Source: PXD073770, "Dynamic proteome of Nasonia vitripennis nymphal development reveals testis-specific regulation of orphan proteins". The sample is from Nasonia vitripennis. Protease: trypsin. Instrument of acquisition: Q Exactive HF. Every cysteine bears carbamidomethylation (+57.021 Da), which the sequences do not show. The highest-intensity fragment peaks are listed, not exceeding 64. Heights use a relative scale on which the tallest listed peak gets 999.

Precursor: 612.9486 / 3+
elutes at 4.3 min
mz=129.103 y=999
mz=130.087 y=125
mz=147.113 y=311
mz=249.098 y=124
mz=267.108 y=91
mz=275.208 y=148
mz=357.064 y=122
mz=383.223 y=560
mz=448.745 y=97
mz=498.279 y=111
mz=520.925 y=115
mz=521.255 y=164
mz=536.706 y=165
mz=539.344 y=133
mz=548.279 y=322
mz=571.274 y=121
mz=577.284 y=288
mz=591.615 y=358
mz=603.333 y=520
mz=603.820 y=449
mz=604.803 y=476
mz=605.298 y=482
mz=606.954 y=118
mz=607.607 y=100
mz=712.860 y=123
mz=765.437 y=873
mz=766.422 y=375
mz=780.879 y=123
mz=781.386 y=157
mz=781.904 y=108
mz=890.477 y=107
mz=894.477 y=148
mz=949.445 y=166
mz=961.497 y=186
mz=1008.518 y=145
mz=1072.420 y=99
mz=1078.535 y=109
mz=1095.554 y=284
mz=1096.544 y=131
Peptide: M[+15.9949]EHDDGKNEPEHVRK
Confidence: highly likely, 90%
Molecular formula: C74H117N25O28S
Matched intensity: 48%
Bond coverage: 6 of 14
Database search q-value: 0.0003
Measured neutral mass: 1835.824 Da
Residues whose order the peaks leave open: M1-E2, H3-K7, P10-E11, H12-R14
Peak labels:
| m/z | ion |
|---|---|
| 129.103 | y1-H2O |
| 130.087 | y1-NH3 |
| 147.113 | y1 |
| 383.223 | y6^2 |
| 520.925 | y13^3 |
| 521.255 | y13^3 isotope |
| 536.706 | b9^2 |
| 539.344 | y4 |
| 591.615 | p-CH4SO^3 |
| 606.954 | p-H2O^3 |
| 765.437 | y6 |
| 780.879 | y13^2 |
| 781.386 | y13^2 isotope |
| 894.477 | y7 |
| 1008.518 | y8 |
| 1072.420 | b9 |